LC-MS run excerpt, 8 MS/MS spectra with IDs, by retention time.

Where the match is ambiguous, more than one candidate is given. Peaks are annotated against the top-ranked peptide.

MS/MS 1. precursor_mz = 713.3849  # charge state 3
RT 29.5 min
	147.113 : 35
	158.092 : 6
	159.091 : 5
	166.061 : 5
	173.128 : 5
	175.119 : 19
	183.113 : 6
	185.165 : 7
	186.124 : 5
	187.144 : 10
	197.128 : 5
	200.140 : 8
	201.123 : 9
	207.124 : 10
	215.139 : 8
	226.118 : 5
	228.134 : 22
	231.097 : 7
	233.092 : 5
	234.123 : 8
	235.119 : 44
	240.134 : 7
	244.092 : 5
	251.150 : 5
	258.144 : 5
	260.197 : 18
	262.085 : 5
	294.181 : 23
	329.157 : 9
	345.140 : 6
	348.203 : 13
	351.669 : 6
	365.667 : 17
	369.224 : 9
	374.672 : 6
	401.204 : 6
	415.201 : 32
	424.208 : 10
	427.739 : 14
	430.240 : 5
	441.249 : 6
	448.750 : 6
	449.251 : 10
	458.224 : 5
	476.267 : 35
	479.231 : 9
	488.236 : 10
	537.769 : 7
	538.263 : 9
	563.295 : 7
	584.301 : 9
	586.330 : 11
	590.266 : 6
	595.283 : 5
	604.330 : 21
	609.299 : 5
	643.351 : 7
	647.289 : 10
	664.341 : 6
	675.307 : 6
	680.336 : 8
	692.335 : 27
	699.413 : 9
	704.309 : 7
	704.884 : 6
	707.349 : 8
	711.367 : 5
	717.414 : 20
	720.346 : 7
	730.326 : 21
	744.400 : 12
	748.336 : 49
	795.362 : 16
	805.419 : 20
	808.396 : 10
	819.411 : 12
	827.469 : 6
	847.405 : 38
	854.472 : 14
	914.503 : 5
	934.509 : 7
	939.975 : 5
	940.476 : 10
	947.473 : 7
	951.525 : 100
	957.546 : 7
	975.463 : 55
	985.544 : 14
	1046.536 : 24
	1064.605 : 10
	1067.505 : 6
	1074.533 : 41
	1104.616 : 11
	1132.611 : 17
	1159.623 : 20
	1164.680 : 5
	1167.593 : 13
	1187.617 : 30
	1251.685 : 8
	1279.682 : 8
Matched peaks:
147.113 → y1 +K
260.197 → y2 +I
604.330 → y5 +TNE
717.414 → y6 +I
854.472 → y7 +H
427.739 → y7++
951.525 → y8 +P
476.267 → y8++
1064.605 → y9 +I
329.157 → b3 +RGD
590.266 → b6 +FGG
647.289 → b7 +G
748.336 → b8 +T
374.672 → b8++
847.405 → b9 +V
424.208 → b9++
975.463 → b10 +Q
488.236 → b10++
1074.533 → b11 +V
537.769 → b11++
1187.617 → b12 +I
711.367 → b14++ +PH
939.975 → b18++
730.326 → b8-H2O
365.667 → b8-H2O++
415.201 → b9-H2O++
479.231 → b10-H2O++
720.346 → a8
819.411 → a9
947.473 → a10
1046.536 → a11
1159.623 → a12
173.128 → int. TV-CO
183.113 → int. TV-H2O
187.144 → int. IT-CO
197.128 → int. IT-H2O
200.140 → int. VQ-CO
201.123 → int. TV
207.124 → int. PH-CO
215.139 → int. IT
228.134 → int. VQ
235.119 → int. PH
240.134 → int. GTV-H2O
244.092 → int. NE
251.150 → int. HI
258.144 → int. GTV
345.140 → int. TNE
348.203 → int. IPH
449.251 → int. PHIT
458.224 → int. ITNE
563.295 → int. PHITN
692.335 → int. PHITNE
940.476 → b18++ isotope
ID: RGDFGGGTVQVIPHITNEIK (0.99)
Chemical formula: C94H152N28O29

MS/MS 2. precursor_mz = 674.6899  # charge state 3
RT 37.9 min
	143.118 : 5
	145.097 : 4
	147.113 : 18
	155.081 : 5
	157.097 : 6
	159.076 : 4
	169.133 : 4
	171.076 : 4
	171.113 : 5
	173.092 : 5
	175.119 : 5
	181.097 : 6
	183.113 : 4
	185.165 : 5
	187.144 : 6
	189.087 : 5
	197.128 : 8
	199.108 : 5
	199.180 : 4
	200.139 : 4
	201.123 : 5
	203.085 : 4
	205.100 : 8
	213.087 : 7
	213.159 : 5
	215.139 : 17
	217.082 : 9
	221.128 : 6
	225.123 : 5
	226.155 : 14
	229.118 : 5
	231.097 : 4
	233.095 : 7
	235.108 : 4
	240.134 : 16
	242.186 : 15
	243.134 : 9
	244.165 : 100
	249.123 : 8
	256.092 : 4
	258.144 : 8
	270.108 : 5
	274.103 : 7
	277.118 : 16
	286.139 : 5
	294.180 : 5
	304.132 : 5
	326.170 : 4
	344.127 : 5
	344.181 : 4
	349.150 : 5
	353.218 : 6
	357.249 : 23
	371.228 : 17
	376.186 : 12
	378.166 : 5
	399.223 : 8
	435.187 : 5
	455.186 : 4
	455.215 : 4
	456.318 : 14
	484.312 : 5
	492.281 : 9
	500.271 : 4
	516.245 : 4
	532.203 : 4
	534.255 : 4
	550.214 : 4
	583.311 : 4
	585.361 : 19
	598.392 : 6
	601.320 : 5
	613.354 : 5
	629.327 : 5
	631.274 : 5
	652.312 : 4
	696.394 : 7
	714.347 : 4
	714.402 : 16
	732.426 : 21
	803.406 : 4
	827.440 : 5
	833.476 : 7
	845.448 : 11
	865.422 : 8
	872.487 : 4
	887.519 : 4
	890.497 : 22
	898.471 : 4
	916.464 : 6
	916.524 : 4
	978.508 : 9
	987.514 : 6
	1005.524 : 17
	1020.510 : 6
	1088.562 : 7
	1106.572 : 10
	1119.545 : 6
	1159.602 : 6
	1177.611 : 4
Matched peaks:
147.113 → y1 +K
244.165 → y2 +P
357.249 → y3 +L
456.318 → y4 +V
585.361 → y5 +E
732.426 → y6 +F
833.476 → y7 +T
890.497 → y8 +G
1005.524 → y9 +D
1106.572 → y10 +T
1177.611 → y11 +A
242.186 → b2 +LK
371.228 → b3 +E
484.312 → b4 +I
613.354 → b5 +E
714.402 → b6 +T
845.448 → b7 +M
226.155 → y2-H2O
872.487 → y8-H2O
987.514 → y9-H2O
1088.562 → y10-H2O
1159.602 → y11-H2O
353.218 → b3-H2O
696.394 → b6-H2O
827.440 → b7-H2O
898.471 → b8-H2O
145.097 → int. AT-CO
155.081 → int. AT-H2O
159.076 → int. GT
173.092 → int. AT
185.165 → int. VL-CO
189.087 → int. TD-CO
201.123 → int. EV-CO
203.085 → int. MA
205.100 → int. TM-CO
213.087 → int. ET-H2O
213.159 → int. VL
215.139 → int. EI-CO
217.082 → int. TD
221.128 → int. TF-CO
225.123 → int. EI-H2O
229.118 → int. EV
231.097 → int. ET
233.095 → int. TM
240.134 → int. KE-H2O
243.134 → int. EI
249.123 → int. TF
256.092 → int. TDG-H2O
258.144 → int. KE
274.103 → int. TDG
277.118 → int. FE
304.132 → int. TMA
326.170 → int. IET-H2O
344.181 → int. IET
376.186 → int. FEV
378.166 → int. TFE
435.187 → int. GTFE
500.271 → int. KEIE
ID: LKEIETMATDGTFEVLPK (0.99)
Chemical formula: C90H148N20O30S

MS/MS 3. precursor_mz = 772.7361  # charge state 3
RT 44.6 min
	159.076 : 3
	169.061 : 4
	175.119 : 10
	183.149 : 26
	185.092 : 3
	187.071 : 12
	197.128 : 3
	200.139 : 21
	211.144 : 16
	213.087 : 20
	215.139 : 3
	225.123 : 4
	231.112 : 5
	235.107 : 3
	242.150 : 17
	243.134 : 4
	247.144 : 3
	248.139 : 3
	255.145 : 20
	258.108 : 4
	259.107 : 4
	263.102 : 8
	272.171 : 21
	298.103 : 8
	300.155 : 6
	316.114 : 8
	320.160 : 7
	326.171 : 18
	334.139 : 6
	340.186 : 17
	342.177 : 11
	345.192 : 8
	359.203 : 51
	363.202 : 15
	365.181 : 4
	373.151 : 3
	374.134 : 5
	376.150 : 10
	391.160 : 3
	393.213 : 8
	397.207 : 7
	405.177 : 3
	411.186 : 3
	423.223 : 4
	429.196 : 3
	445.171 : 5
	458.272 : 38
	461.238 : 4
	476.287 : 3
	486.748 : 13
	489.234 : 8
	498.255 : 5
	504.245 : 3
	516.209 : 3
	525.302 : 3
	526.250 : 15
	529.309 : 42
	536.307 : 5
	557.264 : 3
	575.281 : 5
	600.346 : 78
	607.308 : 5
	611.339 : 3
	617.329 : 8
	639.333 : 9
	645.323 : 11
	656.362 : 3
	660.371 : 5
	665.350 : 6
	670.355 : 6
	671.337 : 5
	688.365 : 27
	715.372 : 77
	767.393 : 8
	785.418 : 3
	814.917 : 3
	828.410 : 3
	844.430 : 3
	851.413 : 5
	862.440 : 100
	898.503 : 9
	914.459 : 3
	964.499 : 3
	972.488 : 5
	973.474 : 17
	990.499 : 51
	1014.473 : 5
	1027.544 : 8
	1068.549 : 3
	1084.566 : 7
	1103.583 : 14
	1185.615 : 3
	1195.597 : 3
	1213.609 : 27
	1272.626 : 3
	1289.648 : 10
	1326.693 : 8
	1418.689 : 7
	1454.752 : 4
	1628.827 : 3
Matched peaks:
175.119 → y1 +R
272.171 → y2 +P
359.203 → y3 +S
458.272 → y4 +V
529.309 → y5 +A
600.346 → y6 +A
715.372 → y7 +D
862.440 → y8 +F
990.499 → y9 +Q
1103.583 → y10 +L
1289.648 → y12 +GE
645.323 → y12++
1418.689 → y13 +E
1628.827 → y15 +PI
814.917 → y15++
200.139 → b2 +AK
363.202 → b3 +Y
575.281 → b5 +PD
688.365 → b6 +L
785.418 → b7 +P
393.213 → b7++
898.503 → b8 +I
1027.544 → b9 +E
1084.566 → b10 +G
1213.609 → b11 +E
607.308 → b11++
1326.693 → b12 +L
1454.752 → b13 +Q
255.145 → y2-NH3
342.177 → y3-NH3
844.430 → y8-H2O
972.488 → y9-H2O
973.474 → y9-NH3
486.748 → y9-H2O++
1272.626 → y12-NH3
345.192 → b3-H2O
670.355 → b6-H2O
671.337 → b6-NH3
1195.597 → b11-H2O
660.371 → a6
1185.615 → a11
159.076 → int. EG-CO
169.061 → int. EG-H2O
183.149 → int. LP-CO
185.092 → int. SP
187.071 → int. EG
211.144 → int. LP
213.087 → int. PD
215.139 → int. IE-CO
225.123 → int. IE-H2O
235.107 → int. FD-CO
242.150 → int. LQ
243.134 → int. IE
258.108 → int. DAA
263.102 → int. FD
298.103 → int. EGE-H2O
300.155 → int. IEG
316.114 → int. EGE
326.171 → int. PDL
334.139 → int. FDA
340.186 → int. PIE
376.150 → int. YPD
391.160 → int. QFD
397.207 → int. PIEG
405.177 → int. FDAA
423.223 → int. PDLP
429.196 → int. IEGE
489.234 → int. YPDL
504.245 → int. KYPD
526.250 → int. PIEGE
536.307 → int. PDLPI
639.333 → int. PIEGEL
665.350 → int. PDLPIE
ID: AKYPDLPIEGELQFDAAVSPR (0.99)
Chemical formula: C105H162N26O33

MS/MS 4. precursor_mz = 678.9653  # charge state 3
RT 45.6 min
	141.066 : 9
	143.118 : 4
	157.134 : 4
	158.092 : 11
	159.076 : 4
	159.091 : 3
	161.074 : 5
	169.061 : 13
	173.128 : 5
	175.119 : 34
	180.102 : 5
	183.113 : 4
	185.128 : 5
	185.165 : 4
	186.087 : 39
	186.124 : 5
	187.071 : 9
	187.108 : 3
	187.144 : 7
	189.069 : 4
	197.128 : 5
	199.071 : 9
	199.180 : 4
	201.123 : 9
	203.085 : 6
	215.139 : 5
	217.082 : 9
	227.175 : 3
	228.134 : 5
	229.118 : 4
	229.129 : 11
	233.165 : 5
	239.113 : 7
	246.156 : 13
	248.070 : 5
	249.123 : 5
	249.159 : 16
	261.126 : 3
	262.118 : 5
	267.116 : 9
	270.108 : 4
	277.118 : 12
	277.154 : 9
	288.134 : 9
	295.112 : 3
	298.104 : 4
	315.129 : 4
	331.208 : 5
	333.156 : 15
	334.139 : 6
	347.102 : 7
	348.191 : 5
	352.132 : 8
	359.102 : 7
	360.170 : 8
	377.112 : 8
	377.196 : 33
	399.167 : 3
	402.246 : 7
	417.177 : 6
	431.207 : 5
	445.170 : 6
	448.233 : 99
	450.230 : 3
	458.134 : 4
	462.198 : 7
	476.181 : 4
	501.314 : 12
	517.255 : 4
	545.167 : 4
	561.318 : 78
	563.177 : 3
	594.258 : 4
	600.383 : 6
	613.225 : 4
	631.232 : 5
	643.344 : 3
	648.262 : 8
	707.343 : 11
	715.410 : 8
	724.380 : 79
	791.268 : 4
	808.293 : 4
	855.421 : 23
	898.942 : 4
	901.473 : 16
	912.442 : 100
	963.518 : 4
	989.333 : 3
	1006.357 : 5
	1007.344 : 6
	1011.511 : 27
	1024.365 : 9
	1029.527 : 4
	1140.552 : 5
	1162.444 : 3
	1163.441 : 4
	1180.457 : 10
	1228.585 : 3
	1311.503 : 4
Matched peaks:
175.119 → y1 +R
246.156 → y2 +A
377.196 → y3 +M
448.233 → y4 +A
561.318 → y5 +L
724.380 → y6 +Y
855.421 → y7 +M
912.442 → y8 +G
1011.511 → y9 +V
1140.552 → y10 +E
186.087 → b2 +AN
333.156 → b3 +F
462.198 → b4 +E
648.262 → b6 +GE
808.293 → b7 +C[+57.0215]
1024.365 → b9 +SE
1180.457 → b11 +VG
1311.503 → b12 +M
229.129 → y2-NH3
360.170 → y3-NH3
431.207 → y4-NH3
169.061 → b2-NH3
445.170 → b4-NH3
631.232 → b6-NH3
791.268 → b7-NH3
1006.357 → b9-H2O
1007.344 → b9-NH3
1162.444 → b11-H2O
158.092 → a2
157.134 → int. LA-CO
159.076 → int. EG-CO
161.074 → int. GM-CO
185.128 → int. LA
187.071 → int. EG
189.069 → int. GM
199.071 → int. SE-H2O
201.123 → int. EV-CO
203.085 → int. AM
217.082 → int. SE
229.118 → int. EV
248.070 → int. C[+57.0215]S
249.123 → int. FE-CO
249.159 → int. YL-CO
262.118 → int. NF
267.116 → int. MY-CO
277.118 → int. FE
277.154 → int. YL
295.112 → int. MY
334.139 → int. FEG
347.102 → int. GEC[+57.0215]
348.191 → int. YLA
352.132 → int. GMY
359.102 → int. EC[+57.0215]S-H2O
377.112 → int. EC[+57.0215]S
417.177 → int. EVGM
476.181 → int. C[+57.0215]SEV
1163.441 → b11-H2O isotope
ID: ANFEGEC[+57.0215]SEVGMYLAMAR (0.99)
Chemical formula: C85H131N23O29S3

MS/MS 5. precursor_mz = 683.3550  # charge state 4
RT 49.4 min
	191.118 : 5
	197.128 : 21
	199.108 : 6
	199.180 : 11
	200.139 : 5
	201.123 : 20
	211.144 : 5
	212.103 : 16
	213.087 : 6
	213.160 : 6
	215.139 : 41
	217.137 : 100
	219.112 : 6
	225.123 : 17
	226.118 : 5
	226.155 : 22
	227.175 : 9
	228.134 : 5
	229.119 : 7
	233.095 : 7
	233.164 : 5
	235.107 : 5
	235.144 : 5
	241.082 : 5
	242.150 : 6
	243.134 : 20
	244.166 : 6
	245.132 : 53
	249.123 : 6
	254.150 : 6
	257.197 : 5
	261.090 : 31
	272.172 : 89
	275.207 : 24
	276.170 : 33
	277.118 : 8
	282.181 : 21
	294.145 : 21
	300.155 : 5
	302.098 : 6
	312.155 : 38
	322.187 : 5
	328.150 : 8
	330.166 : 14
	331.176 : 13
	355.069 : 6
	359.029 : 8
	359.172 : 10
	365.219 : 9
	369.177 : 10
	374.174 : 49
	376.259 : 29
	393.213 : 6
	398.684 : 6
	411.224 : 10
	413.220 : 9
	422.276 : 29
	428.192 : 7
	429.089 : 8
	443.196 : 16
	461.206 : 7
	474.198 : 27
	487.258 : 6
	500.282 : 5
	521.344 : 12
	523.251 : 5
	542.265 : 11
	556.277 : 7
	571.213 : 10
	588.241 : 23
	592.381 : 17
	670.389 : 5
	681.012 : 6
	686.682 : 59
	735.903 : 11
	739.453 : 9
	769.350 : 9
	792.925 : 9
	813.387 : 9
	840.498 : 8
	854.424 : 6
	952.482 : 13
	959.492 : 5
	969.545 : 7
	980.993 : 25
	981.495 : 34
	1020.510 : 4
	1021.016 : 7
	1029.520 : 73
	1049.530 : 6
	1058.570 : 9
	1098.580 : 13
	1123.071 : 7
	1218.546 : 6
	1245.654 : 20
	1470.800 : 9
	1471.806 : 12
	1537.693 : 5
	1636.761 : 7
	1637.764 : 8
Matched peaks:
275.207 → y2 +KK
422.276 → y3 +F
521.344 → y4 +V
592.381 → y5 +A
739.453 → y6 +F
840.498 → y7 +T
969.545 → y8 +E
1098.580 → y9 +E
1245.654 → y10 +F
1470.800 → y12 +PK
735.903 → y12++
792.925 → y13++ +N
952.482 → y16++ +GFD
980.993 → y17++ +G
1029.520 → y18++ +P
686.682 → y18+++
245.132 → b2 +LM
374.174 → b3 +E
487.258 → b4 +L
257.197 → y2-H2O
1020.510 → y18-H2O++
556.277 → b5-H2O
217.137 → a2
212.103 → int. PGG
254.150 → int. VPG
312.155 → int. ELS-H2O
330.166 → int. ELS
359.172 → int. PGGF
461.206 → int. MELS
474.198 → int. FDNP
588.241 → int. PGGFDN
981.495 → y17++ isotope
1021.016 → y18-H2O++ isotope
1471.806 → y12 isotope
ID: LMELSVPGGFDNPKFEETFAVFKK (0.99)
Chemical formula: C128H192N28O36S

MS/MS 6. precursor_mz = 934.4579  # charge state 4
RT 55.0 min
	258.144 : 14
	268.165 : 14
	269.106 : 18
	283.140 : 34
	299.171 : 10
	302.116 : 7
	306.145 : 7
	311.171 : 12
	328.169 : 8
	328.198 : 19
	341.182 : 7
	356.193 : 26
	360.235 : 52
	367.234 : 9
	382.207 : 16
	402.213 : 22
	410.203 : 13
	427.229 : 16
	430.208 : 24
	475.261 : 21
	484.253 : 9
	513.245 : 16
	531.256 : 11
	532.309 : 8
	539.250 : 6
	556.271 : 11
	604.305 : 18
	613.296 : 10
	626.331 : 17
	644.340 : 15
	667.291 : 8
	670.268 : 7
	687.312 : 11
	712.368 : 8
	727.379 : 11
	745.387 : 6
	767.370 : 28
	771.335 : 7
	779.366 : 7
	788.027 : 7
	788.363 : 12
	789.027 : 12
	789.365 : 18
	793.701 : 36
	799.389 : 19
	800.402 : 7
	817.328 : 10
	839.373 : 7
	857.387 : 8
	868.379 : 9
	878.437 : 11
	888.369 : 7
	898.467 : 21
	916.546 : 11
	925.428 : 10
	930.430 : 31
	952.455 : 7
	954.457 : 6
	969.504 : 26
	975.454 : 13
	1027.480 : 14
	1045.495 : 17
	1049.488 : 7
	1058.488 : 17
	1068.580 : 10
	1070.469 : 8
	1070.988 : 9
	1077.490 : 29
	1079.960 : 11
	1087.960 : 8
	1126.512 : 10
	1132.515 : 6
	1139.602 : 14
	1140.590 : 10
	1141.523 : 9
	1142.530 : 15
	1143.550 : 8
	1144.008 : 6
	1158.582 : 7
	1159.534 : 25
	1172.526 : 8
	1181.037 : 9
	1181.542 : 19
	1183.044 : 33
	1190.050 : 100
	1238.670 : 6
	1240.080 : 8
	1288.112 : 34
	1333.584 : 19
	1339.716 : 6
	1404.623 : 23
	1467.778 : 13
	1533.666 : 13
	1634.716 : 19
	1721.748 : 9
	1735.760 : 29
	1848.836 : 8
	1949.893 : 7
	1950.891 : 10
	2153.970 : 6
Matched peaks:
360.235 → y3 +GRK
475.261 → y4 +D
604.305 → y5 +E
767.370 → y6 +Y
930.430 → y7 +Y
1058.488 → y8 +Q
1159.534 → y9 +T
1721.748 → y14
1183.044 → y20++
789.027 → y20+++
356.193 → b4
427.229 → b5 +A
556.271 → b6 +E
687.312 → b7 +M
788.363 → b8 +T
1045.495 → b11 +SIG
1158.582 → b12 +L
1141.523 → y9-H2O
410.203 → b5-NH3
539.250 → b6-NH3
771.335 → b8-NH3
857.387 → b9-H2O
1027.480 → b11-H2O
328.198 → a4
258.144 → int. SIG
283.140 → int. PQG
299.171 → int. ANL
306.145 → int. GFT
382.207 → int. VPQG
430.208 → int. PQGF
531.256 → int. PQGFT
644.340 → int. PQGFTI
789.365 → y20+++ isotope
ID: GANLAEMTSIGLP[+15.9949]VPQGFTITTEAC[+57.0215]TQYYEDGRK (0.85); else other (0.15)
Chemical formula: C161H252N42O56S2

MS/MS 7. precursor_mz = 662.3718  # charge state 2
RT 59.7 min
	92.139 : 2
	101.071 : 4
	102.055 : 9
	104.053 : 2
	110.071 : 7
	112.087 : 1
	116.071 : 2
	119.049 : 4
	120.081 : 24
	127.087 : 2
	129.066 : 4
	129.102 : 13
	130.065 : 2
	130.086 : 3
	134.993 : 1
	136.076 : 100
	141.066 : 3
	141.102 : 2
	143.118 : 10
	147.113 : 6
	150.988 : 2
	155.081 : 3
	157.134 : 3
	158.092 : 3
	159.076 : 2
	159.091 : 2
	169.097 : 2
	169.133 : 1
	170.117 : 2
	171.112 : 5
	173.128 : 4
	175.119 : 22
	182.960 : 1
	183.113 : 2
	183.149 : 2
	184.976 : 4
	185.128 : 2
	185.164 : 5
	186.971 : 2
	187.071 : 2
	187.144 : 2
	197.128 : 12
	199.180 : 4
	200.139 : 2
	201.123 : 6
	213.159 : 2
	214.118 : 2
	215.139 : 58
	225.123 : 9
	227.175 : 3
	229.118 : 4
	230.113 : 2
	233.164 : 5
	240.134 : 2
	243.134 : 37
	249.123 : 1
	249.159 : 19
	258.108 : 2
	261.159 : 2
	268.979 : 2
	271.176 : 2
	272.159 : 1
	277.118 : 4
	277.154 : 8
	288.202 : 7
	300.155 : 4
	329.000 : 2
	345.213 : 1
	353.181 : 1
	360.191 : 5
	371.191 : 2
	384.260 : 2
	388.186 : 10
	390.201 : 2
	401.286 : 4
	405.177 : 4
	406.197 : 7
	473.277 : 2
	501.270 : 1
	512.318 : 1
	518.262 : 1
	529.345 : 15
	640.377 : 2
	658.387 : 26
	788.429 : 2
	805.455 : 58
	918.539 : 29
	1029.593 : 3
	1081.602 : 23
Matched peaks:
175.119 → y1 +R
288.202 → y2 +L
401.286 → y3 +L
529.345 → y4 +Q
658.387 → y5 +E
805.455 → y6 +F
918.539 → y7 +L
1081.602 → y8 +Y
243.134 → b2 +EL
406.197 → b3 +Y
158.092 → y1-NH3
271.176 → y2-NH3
384.260 → y3-NH3
512.318 → y4-NH3
640.377 → y5-H2O
788.429 → y6-NH3
225.123 → b2-H2O
388.186 → b3-H2O
501.270 → b4-H2O
102.055 → a1
215.139 → a2
199.180 → int. LL-CO
227.175 → int. LL
230.113 → int. EQ-CO
233.164 → int. LF-CO
249.123 → int. FE-CO
249.159 → int. LY-CO
258.108 → int. EQ
261.159 → int. LF
277.118 → int. FE
277.154 → int. LY
353.181 → int. EQL-H2O
371.191 → int. EQL
390.201 → int. LFE
405.177 → int. FEQ
518.262 → int. LFEQ
101.071 → imm(Q)
112.087 → imm(R-NH3)
120.081 → imm(F)
136.076 → imm(Y)
ID: ELYLFEQLLR (0.99)
Chemical formula: C63H98N14O17

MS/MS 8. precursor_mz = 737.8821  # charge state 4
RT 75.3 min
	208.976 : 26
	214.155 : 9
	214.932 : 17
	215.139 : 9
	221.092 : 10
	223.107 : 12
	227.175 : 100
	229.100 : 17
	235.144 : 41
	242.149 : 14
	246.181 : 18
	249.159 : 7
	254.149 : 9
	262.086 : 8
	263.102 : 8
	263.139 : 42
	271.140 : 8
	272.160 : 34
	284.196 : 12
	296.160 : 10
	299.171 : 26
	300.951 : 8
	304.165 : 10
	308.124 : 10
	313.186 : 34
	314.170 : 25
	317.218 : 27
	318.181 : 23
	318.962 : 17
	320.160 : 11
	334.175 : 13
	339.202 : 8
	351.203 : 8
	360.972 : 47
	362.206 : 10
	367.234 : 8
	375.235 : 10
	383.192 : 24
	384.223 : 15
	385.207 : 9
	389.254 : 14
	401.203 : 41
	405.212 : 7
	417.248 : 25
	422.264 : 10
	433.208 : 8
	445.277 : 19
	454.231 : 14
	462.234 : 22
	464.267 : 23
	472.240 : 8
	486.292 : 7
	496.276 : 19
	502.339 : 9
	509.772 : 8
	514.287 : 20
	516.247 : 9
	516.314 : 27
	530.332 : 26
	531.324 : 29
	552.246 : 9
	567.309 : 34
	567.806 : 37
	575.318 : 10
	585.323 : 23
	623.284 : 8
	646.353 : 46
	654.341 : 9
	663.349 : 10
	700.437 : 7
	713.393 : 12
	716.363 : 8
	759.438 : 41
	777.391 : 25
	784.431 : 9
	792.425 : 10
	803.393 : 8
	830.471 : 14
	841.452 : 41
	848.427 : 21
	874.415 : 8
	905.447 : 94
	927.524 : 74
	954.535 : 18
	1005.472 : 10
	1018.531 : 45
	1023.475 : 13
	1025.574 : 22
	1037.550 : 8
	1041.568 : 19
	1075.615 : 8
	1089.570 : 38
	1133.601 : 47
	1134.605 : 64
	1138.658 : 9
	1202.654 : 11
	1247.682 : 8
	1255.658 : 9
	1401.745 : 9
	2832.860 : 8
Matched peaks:
246.181 → y2 +VK
317.218 → y3 +A
445.277 → y4 +Q
516.314 → y5 +A
663.349 → y6 +M[+15.9949]
777.391 → y7 +N
848.427 → y8 +A
905.447 → y9 +G
1018.531 → y10 +L
509.772 → y10++
1089.570 → y11 +A
1202.654 → y12 +I
1401.745 → y14 +AQ
272.160 → b3 +SLA
401.203 → b4 +E
514.287 → b5 +I
585.323 → b6 +A
716.363 → b7 +M
803.393 → b8 +S
1023.475 → b10 +YG
713.393 → y7-CH4SO
784.431 → y8-CH4SO
841.452 → y9-CH4SO
954.535 → y10-CH4SO
1025.574 → y11-CH4SO
1138.658 → y12-CH4SO
254.149 → b3-H2O
383.192 → b4-H2O
496.276 → b5-H2O
567.309 → b6-H2O
1005.472 → b10-H2O
486.292 → a5
242.149 → int. ALG
271.140 → int. AQA
296.160 → int. LAE-H2O
299.171 → int. VAQ
308.124 → int. SYG
313.186 → int. AQI
314.170 → int. LAE
320.160 → int. GYV
334.175 → int. YVA
362.206 → int. VYV
384.223 → int. AQIA
385.207 → int. AEIA
462.234 → int. YVAQ
ID: SLAEIAMSYGYVYVAQIALGANM[+15.9949]AQAVK (0.99)
Chemical formula: C132H210N32O40S2

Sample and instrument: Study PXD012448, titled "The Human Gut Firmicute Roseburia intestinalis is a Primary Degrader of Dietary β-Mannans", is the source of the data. Material from Roseburia intestinalis L1-82 was analysed. Conditions of this sample: strain: L1-82; genome: PRJNA30005; medium: YCFA with 0.5% glucose; time: mid-exponential phase. Proteolytic enzyme: trypsin. These are HCD spectra acquired on Q Exactive.